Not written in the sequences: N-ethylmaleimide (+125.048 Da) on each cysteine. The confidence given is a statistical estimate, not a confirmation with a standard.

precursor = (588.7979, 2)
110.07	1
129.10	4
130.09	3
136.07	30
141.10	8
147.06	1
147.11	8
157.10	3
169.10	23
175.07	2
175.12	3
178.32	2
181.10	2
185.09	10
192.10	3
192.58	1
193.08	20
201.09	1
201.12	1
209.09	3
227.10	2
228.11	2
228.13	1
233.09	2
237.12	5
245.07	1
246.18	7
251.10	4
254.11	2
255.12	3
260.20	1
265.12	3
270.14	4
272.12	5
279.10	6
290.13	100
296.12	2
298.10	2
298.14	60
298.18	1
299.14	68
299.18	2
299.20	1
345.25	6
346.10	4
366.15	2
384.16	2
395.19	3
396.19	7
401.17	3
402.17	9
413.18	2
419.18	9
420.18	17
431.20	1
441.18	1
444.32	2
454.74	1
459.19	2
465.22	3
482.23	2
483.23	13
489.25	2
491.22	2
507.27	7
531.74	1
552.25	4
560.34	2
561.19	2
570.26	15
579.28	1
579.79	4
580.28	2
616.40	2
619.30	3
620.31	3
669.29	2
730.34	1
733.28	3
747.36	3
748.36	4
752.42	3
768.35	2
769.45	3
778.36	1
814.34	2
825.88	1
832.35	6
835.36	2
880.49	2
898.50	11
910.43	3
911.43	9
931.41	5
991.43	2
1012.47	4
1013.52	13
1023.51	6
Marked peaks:
ion	m/z
y_1 +K	147.11
y_2 +V	246.18
y_3 +V	345.25
y_4 +V	444.32
y_6 +TA	616.40
y_7 +H[Oxidation]	769.45
y_8 +E	898.50
y_9 +D	1013.52
y_9^2+	507.27
b_2 +YD	279.10
b_4 +EH[Oxidation]	561.19
b_6 +TA	733.28
b_7 +V	832.35
b_8 +V	931.41
y_1-H2O	129.10
y_1-NH3	130.09
y_7-NH3	752.42
y_8-H2O	880.49
b_7-H2O	814.34
b_9-H2O	1012.47
a_2	251.10
p-H2O^2+	579.79
p-NH3^2+	580.28
Imm-H	110.07
Imm-Y	136.07
Proposed peptides:
- YDEH[Oxidation]TAVVVK 0.90
Mass error: -0.9 ppm; Matched intensity: 22%; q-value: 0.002; Residues the ladder does not order: T5-A6

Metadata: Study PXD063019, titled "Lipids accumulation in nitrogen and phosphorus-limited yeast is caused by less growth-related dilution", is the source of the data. Species in the dataset: Yarrowia lipolytica and Rhodotorula toruloides. The sample: strain: IFO0880; material: cells; method: label-free data-dependent acquisition, Orbitrap Fusion Lumos. Peptides were produced with trypsin as the protease. Fragmentation type: HCD.